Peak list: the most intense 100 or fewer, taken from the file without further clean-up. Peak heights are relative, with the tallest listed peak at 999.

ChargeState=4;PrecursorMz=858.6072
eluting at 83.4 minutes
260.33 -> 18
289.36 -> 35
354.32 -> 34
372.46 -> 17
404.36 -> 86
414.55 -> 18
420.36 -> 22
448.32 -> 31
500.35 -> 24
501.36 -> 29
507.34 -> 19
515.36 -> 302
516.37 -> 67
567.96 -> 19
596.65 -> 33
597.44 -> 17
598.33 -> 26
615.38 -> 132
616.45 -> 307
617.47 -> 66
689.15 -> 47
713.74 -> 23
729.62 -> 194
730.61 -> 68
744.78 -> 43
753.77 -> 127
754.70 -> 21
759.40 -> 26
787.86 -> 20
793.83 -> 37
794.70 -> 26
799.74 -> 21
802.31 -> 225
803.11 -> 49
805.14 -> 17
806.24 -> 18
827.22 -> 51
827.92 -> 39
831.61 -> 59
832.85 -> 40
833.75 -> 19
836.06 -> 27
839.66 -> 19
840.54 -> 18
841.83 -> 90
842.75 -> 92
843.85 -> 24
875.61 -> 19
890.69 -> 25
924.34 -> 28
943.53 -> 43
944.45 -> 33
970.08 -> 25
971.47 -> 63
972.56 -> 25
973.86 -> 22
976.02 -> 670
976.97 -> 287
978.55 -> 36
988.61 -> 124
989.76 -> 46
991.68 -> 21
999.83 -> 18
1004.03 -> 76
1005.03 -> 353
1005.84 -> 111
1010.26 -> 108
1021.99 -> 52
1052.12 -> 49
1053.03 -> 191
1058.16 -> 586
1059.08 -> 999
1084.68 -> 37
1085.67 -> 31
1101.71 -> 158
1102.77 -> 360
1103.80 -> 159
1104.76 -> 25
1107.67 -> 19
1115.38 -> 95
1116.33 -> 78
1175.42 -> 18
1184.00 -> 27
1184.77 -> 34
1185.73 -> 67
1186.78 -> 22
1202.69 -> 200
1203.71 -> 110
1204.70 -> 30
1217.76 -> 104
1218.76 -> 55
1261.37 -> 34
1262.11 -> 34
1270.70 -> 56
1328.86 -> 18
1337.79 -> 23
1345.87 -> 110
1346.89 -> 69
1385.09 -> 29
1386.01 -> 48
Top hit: C[Carbamidomethyl]VC[Carbamidomethyl]SPGYQLHPSQ[Deamidated]AYC[Carbamidomethyl]TDDNEC[Carbamidomethyl]LRDPC[Carbamidomethyl]K, probability 50% / C[Carbamidomethyl]VC[Carbamidomethyl]SPGYQLHPSQAYC[Carbamidomethyl]TDDN[Deamidated]EC[Carbamidomethyl]LRDPC[Carbamidomethyl]K, probability 15% / C[Carbamidomethyl]VC[Carbamidomethyl]SPGYQLHPSQAYC[Carbamidomethyl]TDDNEC[Carbamidomethyl]LRDPC[Carbamidomethyl]K picked at isotope +1, probability 10%
Neutral mass: 3430.400 Da
What each peak is, taking the likeliest candidate:
- 404.36: y3
- 793.83: b14 2+
- 841.83: y13 2+
- 976.02: y24 3+
- 1005.03: y25 3+
- 1010.26: b25 3+
- 1058.16: y26 3+ or y17-H2O 2+
- 1115.38: y18 2+
- 1184.00: y19 2+
- 1202.69: b10
- 1203.71: b10 isotope

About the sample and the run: The origin of the sample is Homo sapiens. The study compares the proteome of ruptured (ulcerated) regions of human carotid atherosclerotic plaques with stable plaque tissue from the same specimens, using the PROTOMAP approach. Digestion: trypsin. Fragmentation by CID. MS2 resolution: low (0.5 m/z tolerance).